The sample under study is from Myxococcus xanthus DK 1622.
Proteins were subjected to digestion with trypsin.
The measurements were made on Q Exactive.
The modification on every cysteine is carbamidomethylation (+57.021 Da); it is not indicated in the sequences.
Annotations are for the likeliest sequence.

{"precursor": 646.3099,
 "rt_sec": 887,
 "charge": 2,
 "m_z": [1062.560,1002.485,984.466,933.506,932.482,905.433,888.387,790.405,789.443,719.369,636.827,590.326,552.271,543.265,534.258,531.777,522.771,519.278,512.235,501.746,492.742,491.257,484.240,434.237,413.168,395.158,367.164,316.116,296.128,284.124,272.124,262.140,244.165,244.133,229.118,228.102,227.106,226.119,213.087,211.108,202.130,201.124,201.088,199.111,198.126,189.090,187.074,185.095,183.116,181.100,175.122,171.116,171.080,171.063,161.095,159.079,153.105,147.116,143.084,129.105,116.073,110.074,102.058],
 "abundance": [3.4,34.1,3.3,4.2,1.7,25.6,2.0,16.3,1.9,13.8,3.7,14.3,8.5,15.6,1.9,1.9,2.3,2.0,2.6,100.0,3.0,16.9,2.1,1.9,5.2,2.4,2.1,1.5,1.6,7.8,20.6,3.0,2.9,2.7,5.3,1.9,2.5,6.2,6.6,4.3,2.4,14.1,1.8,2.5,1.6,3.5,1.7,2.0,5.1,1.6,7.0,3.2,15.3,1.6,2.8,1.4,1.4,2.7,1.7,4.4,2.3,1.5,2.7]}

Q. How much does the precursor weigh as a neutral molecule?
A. The expression (m/z − 1.00728) × 2 evaluates to 1290.605 Da.

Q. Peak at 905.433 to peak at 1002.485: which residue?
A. With a residue mass of 97.053, proline (P) matches the gap of 97.052.

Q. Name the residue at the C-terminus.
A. Arginine, symbol R.

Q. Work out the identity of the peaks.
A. 201.088 is int. AE, 201.124 is int. EV-CO, 211.108 is int. EV-H2O, 213.087 is int. PN(deam), 229.118 is int. EV, 262.140 is a3, 272.124 is b3-H2O, 284.124 is int. PN(deam)A, 316.116 is int. N(deam)AE, 413.168 is int. PN(deam)AE, 434.237 is y4, 491.257 is y5, 492.742 is y10-H2O++, 501.746 is y10++, 512.235 is int. PN(deam)AEV, 543.265 is y11-H2O++, 552.271 is y11++, 590.326 is y6, 719.369 is y7, 790.405 is y8, 905.433 is y9, 984.466 is y10-H2O, 1002.485 is y10

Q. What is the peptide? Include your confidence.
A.
#1 STTPN(deam)AEVGSATR (0.99)

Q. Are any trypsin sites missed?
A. None.

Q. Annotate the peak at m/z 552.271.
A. Ion y11++ is the peak at m/z 552.271: the last 11 residues (TPNAEVGSATR), charge 2+.

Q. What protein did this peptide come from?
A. Penicillin acylase family protein (MXAN_2906, Q1D8A6), residues 724 to 736.

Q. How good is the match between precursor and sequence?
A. theoretical_mz=646.3099; error=+0.1 ppm.